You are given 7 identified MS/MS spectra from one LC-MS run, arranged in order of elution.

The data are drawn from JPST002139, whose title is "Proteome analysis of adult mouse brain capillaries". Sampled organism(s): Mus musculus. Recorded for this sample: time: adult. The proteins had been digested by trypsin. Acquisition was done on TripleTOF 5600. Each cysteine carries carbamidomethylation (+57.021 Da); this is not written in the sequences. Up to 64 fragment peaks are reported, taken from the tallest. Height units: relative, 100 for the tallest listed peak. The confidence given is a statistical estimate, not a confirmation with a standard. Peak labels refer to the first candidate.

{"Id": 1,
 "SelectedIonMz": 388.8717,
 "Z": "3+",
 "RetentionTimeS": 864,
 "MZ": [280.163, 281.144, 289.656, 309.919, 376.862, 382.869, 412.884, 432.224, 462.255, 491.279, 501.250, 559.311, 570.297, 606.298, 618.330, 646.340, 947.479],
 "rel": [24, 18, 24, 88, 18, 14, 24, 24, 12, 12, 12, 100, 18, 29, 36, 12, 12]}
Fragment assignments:
382.869  parent-H2O+++
462.255  y(4)+
559.311  y(5)+
606.298  b(5)+
646.340  y(6)+
Call: FRQSSPDTVK (highly likely, 90%)
Calculated monoisotopic mass: 1163.5935 Da | From protein: Collagen alpha-3(VI) chain (Col6a3, E9PWQ3)

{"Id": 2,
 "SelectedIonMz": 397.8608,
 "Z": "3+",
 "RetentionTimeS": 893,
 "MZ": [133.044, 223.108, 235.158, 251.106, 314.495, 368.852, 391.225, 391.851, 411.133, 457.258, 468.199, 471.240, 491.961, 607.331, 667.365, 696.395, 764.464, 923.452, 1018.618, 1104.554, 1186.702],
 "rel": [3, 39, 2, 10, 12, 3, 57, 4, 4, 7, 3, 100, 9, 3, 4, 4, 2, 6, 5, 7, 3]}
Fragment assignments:
133.044  imm(C(cam))
223.108  a(2)+
251.106  b(2)+
314.495  y(8)+++
368.852  y(9)+++
391.225  y(7)++
391.851  parent-H2O+++
411.133  b(3)+
457.258  y(4)+
471.240  y(8)++
607.331  internal PARPGQ
667.365  y(6)-NH3+
1104.554  y(9)+
Call: SYCPARPGQR (highly likely, 90%)
Calculated monoisotopic mass: 1190.5615 Da | From protein: Heat shock 70 kDa protein 12B (Hspa12b, Q9CZJ2)

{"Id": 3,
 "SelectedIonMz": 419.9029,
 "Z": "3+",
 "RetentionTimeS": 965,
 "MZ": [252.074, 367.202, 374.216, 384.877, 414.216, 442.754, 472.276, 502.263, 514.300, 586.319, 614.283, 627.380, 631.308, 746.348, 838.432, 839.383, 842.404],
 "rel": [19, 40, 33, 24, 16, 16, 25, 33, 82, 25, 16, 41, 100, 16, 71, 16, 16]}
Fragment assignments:
374.216  y(3)+
442.754  b(8)++
514.300  b(5)+
614.283  y(5)-NH3+
627.380  b(6)+
631.308  y(5)+
Call: KVSQALEQQAR (highly likely, 90%)
Calculated monoisotopic mass: 1256.6837 Da | From protein: Bone marrow stromal antigen 2 (Bst2, Q8R2Q8)

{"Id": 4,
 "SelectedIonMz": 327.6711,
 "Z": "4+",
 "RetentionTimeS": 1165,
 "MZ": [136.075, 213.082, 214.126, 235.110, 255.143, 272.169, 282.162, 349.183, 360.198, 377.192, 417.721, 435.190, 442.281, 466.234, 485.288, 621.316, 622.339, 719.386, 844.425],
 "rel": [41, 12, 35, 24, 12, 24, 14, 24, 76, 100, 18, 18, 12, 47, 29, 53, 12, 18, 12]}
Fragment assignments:
136.075  imm(Y)
214.126  b(2)+
255.143  y(2)-NH3+
272.169  y(2)+
360.198  y(6)++
377.192  b(3)+
417.721  y(7)++
466.234  y(8)++
485.288  y(4)+
622.339  y(5)+
719.386  y(6)+
Call: RGYPDPHNVPR (almost certain, 99%)
Calculated monoisotopic mass: 1306.6531 Da | From protein: Nidogen-1 (Nid1, P10493)

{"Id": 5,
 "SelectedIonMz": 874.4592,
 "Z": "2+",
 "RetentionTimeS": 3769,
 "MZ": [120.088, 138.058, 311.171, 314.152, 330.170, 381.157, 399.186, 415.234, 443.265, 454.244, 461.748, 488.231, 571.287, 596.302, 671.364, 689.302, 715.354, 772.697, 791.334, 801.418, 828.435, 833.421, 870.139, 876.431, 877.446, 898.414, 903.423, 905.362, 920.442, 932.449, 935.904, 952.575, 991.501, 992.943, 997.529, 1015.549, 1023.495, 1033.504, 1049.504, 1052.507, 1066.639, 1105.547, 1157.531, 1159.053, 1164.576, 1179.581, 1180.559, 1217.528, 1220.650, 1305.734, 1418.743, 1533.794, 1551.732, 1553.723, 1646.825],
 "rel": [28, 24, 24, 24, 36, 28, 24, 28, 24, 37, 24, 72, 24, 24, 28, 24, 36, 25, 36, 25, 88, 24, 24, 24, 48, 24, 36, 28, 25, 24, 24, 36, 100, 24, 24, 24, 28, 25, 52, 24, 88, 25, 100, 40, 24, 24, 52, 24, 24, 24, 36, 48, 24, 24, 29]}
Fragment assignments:
488.231  y(4)+
715.354  y(7)+
828.435  y(8)+
903.423  b(8)-NH3+
991.501  y(9)+
1015.549  b(9)-H2O+
1418.743  y(13)+
1646.825  y(15)+
Call: TIDISNLYIGGLPEDK (highly likely, 90%)
Calculated monoisotopic mass: 1746.9040 Da | From protein: Laminin subunit alpha-1 (Lama1, P19137)

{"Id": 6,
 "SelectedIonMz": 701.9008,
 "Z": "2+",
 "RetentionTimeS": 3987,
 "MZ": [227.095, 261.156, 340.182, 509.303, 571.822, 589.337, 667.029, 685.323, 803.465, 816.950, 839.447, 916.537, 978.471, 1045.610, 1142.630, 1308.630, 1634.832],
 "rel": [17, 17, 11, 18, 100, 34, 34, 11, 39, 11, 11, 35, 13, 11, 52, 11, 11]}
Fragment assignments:
261.156  b(2)+
340.182  internal IPE
571.822  y(10)++
589.337  y(5)+
803.465  y(7)+
916.537  y(8)+
1045.610  y(9)+
1142.630  y(10)+
Call: FIPEITISDVLR (highly likely, 90%)
Calculated monoisotopic mass: 1401.7868 Da | From protein: L-2-hydroxyglutarate dehydrogenase, mitochondrial (L2hgdh, Q91YP0)

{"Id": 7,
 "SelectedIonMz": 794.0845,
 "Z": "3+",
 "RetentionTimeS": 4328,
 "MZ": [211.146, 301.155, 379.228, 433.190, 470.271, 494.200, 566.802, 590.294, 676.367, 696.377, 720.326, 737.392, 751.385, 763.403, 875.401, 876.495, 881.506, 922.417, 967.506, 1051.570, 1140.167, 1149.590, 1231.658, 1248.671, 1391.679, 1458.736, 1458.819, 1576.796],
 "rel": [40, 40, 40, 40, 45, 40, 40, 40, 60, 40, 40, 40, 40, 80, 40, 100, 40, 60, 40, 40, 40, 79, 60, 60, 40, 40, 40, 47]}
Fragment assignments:
211.146  internal PL
590.294  b(5)+
676.367  y(6)+
720.326  b(6)-NH3+
763.403  y(7)+
876.495  y(8)+
1051.570  y(19)-NH3++
1149.590  y(10)+
1231.658  b(11)+
1248.671  y(11)+
1391.679  b(12)+
1458.819  y(13)+
Call: NFTNLFGQPLVCLLSPTAYPK (highly likely, 90%)
Calculated monoisotopic mass: 2379.2297 Da | From protein: Protein SCAI (Scai, Q8C8N2)